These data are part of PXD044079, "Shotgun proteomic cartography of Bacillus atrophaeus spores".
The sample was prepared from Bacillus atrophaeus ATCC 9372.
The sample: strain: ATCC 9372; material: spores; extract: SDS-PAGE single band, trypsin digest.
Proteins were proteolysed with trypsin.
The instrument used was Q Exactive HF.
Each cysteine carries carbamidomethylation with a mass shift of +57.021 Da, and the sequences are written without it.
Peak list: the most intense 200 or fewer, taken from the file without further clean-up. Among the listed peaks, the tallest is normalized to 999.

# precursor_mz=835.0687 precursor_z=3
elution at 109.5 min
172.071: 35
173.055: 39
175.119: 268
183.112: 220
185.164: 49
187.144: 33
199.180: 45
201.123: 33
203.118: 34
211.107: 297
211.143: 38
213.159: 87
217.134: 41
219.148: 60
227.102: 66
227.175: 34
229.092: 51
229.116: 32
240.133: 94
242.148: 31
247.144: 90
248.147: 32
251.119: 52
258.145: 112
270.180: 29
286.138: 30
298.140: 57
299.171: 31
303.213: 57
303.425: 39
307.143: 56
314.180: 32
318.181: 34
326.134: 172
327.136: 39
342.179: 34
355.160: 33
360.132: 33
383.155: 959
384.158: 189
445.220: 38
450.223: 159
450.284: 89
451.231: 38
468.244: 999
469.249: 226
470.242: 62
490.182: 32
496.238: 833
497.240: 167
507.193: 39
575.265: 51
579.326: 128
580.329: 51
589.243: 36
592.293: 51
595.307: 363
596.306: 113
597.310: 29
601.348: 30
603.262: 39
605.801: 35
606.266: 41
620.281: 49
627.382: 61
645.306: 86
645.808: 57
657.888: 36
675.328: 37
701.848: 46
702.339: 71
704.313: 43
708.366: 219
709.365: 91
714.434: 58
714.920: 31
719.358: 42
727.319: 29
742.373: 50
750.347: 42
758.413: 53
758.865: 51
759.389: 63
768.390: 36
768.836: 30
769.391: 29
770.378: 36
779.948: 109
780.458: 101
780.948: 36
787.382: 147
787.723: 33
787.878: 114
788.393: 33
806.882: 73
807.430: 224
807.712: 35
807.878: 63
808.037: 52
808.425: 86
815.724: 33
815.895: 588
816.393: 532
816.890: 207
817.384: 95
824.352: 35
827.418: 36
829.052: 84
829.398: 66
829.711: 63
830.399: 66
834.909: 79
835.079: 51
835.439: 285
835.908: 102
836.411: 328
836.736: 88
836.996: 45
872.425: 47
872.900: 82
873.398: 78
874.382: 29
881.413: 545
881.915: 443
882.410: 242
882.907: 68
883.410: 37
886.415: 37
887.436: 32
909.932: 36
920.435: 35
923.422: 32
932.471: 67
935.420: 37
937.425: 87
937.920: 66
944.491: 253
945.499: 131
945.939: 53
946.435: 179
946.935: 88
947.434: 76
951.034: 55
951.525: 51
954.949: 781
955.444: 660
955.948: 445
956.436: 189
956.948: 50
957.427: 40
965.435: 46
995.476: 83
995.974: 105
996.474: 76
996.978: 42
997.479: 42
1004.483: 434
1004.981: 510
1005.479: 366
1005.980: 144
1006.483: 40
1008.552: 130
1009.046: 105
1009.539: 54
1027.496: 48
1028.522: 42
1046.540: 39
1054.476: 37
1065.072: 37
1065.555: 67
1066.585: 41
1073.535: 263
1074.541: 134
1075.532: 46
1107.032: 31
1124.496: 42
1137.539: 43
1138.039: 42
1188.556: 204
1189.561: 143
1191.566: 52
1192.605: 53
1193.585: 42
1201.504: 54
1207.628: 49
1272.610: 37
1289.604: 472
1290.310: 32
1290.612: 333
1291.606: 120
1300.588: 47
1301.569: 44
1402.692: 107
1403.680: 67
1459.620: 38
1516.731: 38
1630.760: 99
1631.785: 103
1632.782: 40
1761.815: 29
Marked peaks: y1 = 175.119 | y2 = 303.213 | y3 = 450.284 | y4 = 579.326 | y5 = 708.366 | y6 = 807.430 | y7 = 944.491 | y8 = 1073.535 | y9 = 1188.556 | y10 = 1289.604 | y10^2 = 645.306 | y11 = 1402.692 | y11^2 = 701.848 | y12 = 1516.731 | y12^2 = 758.865 | y13^2 = 787.382 | y14 = 1630.760 | y14^2 = 815.895 | y15 = 1761.815 | y15^2 = 881.413 | y16^2 = 954.949 | y17^2 = 1004.483 | b2 = 211.107 | b3 = 326.134 | b4 = 383.155 | b5 = 496.238 | b6 = 595.307 | b7 = 742.373 | y3-NH3^2 = 217.134 | y14-H2O^2 = 806.882 | y15-NH3^2 = 872.900 | y16-H2O^2 = 945.939 | y16-NH3^2 = 946.435 | y17-H2O^2 = 995.476 | a2 = 183.112 | a3 = 298.140 | a4 = 355.160 | a5 = 468.244 | precursor-H2O^3 = 829.052 | precursor-NH3^3 = 829.398 | internal GN = 172.071 | internal DG = 173.055 | internal IV-CO = 185.164 | internal VE-CO = 201.123 | internal IV = 213.159 | internal VF-CO = 219.148 | internal GGN = 229.092 | internal VE = 229.116 | internal VF = 247.144 | internal GIV = 270.180 | internal DGI = 286.138 | internal GGNI = 342.179 | internal MGGN = 360.132 | internal VF M+1 = 248.147 | b3 M+1 = 327.136 | b4 M+1 = 384.158 | a5 M+1 = 469.249 | b5 M+1 = 497.240 | y4 M+1 = 580.329 | b6 M+1 = 596.306 | b6 M+2 = 597.310 | y10^2 M+1 = 645.808 | y5 M+1 = 709.365 | y13^2 M+1 = 787.878 | y14^2 M+1 = 816.393 | y14^2 M+2 = 816.890 | y15-NH3^2 M+1 = 873.398 | y15^2 M+1 = 881.915 | y15^2 M+2 = 882.410 | y15^2 M+3 = 882.907 | y7 M+1 = 945.499 | y16-NH3^2 M+1 = 946.935 | y16-NH3^2 M+2 = 947.434 | y16^2 M+1 = 955.444 | y16^2 M+2 = 955.948 | y17-H2O^2 M+1 = 995.974 | y17-H2O^2 M+2 = 996.474 | y17-H2O^2 M+3 = 996.978 | y17^2 M+1 = 1004.981 | y17^2 M+2 = 1005.479 | y17^2 M+3 = 1005.980 | y8 M+1 = 1074.541 | y9 M+1 = 1189.561 | y10 M+1 = 1290.612 | y10 M+2 = 1291.606
Leading candidate: [-17.0265]-QVDGIVFMGGNITDEHVEEFKR (0.99)
Modifications: cyclisation to pyroglutamate on the N-terminus
Formula: C110H167N29O36S
Theoretical neutral mass: 2502.1849 Da
Error: -0.3 ppm
Bond coverage: 20 of 21
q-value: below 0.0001
From protein: Catabolite control protein A (BATR1942_12680, A0ABM5M003)
Protein positions: 117-138
Precursor neutral mass: 2502.184 Da